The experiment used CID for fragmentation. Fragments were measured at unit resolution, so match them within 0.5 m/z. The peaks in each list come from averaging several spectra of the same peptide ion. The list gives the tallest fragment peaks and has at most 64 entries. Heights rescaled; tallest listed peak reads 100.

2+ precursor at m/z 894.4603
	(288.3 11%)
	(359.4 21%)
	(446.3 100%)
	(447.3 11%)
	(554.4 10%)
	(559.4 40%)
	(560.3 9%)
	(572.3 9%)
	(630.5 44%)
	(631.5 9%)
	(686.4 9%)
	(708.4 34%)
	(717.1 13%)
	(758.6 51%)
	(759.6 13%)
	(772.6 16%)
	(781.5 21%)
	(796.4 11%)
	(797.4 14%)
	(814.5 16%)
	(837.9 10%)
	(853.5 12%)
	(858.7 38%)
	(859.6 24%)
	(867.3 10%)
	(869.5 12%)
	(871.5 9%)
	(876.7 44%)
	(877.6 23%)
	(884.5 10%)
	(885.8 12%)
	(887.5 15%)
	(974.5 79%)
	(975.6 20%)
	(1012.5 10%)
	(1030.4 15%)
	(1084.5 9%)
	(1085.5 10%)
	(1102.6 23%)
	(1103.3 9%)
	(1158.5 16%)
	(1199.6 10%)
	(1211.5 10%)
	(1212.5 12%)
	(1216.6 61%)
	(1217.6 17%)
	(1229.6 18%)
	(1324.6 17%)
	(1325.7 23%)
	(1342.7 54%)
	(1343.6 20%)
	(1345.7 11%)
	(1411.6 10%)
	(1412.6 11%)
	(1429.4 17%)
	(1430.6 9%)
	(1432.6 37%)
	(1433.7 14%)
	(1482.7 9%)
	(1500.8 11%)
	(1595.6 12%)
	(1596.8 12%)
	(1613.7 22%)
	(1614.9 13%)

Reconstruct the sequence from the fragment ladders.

Neutral precursor mass: 1786.906 Da, from m/z 894.4603 at charge 2+.

y ladder, starting at 19.018 for water plus a proton, read from the C-terminus:
y2 288.3: +269.3 = a mass that would fit L/I + R
y3 359.4: +71.1 = A
y4 446.3: +86.9 = S
y5 559.4: +113.1 = L/I
y6 630.5: +71.1 = A
y7 758.6: +128.1 = K/Q
y8 887.5: +128.9 = E
y9 974.5: +87.0 = S
y10 1102.6: +128.1 = K/Q
y11 1216.6: +114.0 = N
y12 1345.7: +129.1 = E
y13 1432.6: +86.9 = S
From the last y ion to the intact peptide (MH+): 355.3 = a stretch of undetermined residues

b ladder, read from the N-terminal end, beginning with a proton (1.007):
b 572.3: +571.3 = a stretch of undetermined residues
b 686.4: +114.1 = N
b 814.5: +128.1 = K/Q
b 1030.4: +215.9 = a mass that would fit C + L/I, or D + T, or E + S
b 1158.5: +128.1 = K/Q
b 1229.6: +71.1 = A
b 1342.7: +113.1 = L/I
b 1500.8: +158.1 = a mass that would fit A + S, or G + T
b 1613.7: +112.9 = L/I
Step from the final b ion to the whole peptide (MH+ - H2O): 156.2 = R

Partial sequence: [355.3 Da]SEN(K/Q)SE(K/Q)ALSALR. L = Leu or Ile.

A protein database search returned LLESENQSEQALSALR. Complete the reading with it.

355.3: LLE, 355.211 by calculation
The peptide's calculated mass is 1786.906 Da.

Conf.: 99%
Assignments: y2+ 288.3; y3+ 359.4; y4+ 446.3; y5+ 559.4; y6+ 630.5; y7+ 758.6; y8+ 887.5; y9+ 974.5; y10+ 1102.6; y11+ 1216.6; y12+ 1345.7; y13+ 1432.6; y13++ 717.1; y14++ 781.5; y15++ 837.9; b5+ 572.3; b6+ 686.4; b7+ 814.5; b9+ 1030.4; b10+ 1158.5; b11+ 1229.6; b12+ 1342.7; b14+ 1500.8; b15+ 1613.7; y8-H2O+ 869.5; y10-NH3+ 1085.5; y11-NH3+ 1199.6; b5-H2O+ 554.4; b7-H2O+ 796.4; b7-NH3+ 797.4; b8-NH3+ 884.5; b9-H2O+ 1012.5; b11-H2O+ 1211.5; b11-NH3+ 1212.5; b12-H2O+ 1324.6; b12-NH3+ 1325.7; b13-H2O+ 1411.6; b13-NH3+ 1412.6; b14-H2O+ 1482.7; precursor-H2O++ 885.8; y4+ 13C 447.3; y5+ 13C 560.3; y6+ 13C 631.5; y7+ 13C 759.6; y9+ 13C 975.6; y11+ 13C 1217.6; b12+ 13C 1343.6; y13+ 13C 1433.7